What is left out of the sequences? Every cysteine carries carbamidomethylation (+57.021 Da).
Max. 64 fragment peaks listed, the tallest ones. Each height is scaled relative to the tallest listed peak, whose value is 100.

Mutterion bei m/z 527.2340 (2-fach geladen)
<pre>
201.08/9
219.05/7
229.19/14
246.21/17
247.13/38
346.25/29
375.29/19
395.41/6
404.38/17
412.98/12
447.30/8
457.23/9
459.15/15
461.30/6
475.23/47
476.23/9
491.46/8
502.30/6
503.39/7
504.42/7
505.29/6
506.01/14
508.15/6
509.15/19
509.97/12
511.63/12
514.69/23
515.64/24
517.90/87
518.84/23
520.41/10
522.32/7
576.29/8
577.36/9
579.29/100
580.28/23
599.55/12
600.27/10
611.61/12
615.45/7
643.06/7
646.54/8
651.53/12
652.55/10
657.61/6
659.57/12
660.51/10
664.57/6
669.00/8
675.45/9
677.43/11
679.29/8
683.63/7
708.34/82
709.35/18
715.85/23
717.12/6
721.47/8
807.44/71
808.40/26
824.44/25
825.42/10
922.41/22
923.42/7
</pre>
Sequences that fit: {"MDVEGFEAR": "90%"}
PTMs: none; Molecular formula: C44H68N12O16S; Mass error: -5.9 ppm; Matched intensity: 57%; Cleavages seen: 7 of 8; Residues the ladder does not order: A8-R9
Peak assignments:
<pre>
201.08/9 "none"
219.05/7 "a2"
229.19/14 "y2-NH3 or b2-H2O"
246.21/17 "y2"
247.13/38 "b2"
346.25/29 "b3"
375.29/19 "y3"
395.41/6 "none"
404.38/17 "y7²⁺"
412.98/12 "none"
447.30/8 "a4"
457.23/9 "b4-H2O"
459.15/15 "none"
461.30/6 "none"
475.23/47 "b4"
476.23/9 "b4 isotope"
491.46/8 "none"
502.30/6 "none"
503.39/7 "none"
504.42/7 "none"
505.29/6 "none"
506.01/14 "none"
508.15/6 "none"
509.15/19 "none"
509.97/12 "none"
511.63/12 "none"
514.69/23 "none"
515.64/24 "none"
517.90/87 "precursor-H2O²⁺"
518.84/23 "none"
520.41/10 "none"
522.32/7 "y4"
576.29/8 "none"
577.36/9 "none"
579.29/100 "y5"
580.28/23 "y5 isotope"
599.55/12 "none"
600.27/10 "none"
611.61/12 "none"
615.45/7 "none"
643.06/7 "none"
646.54/8 "none"
651.53/12 "none"
652.55/10 "none"
657.61/6 "none"
659.57/12 "none"
660.51/10 "none"
664.57/6 "none"
669.00/8 "none"
675.45/9 "none"
677.43/11 "none"
679.29/8 "b6"
683.63/7 "none"
708.34/82 "y6"
709.35/18 "y6 isotope"
715.85/23 "none"
717.12/6 "none"
721.47/8 "none"
807.44/71 "y7"
808.40/26 "none"
824.44/25 "none"
825.42/10 "none"
922.41/22 "y8"
923.42/7 "y8 isotope"
</pre>

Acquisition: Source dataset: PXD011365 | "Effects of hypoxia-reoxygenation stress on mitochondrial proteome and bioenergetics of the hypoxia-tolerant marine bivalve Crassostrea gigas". The sample was taken from Magallana gigas. The sample: material: gill mitochondria; extract: phosphoprotein-enriched mitochondrial proteins. Enzymatic digestion was performed using trypsin. MS2 resolution: low (0.5 m/z tolerance).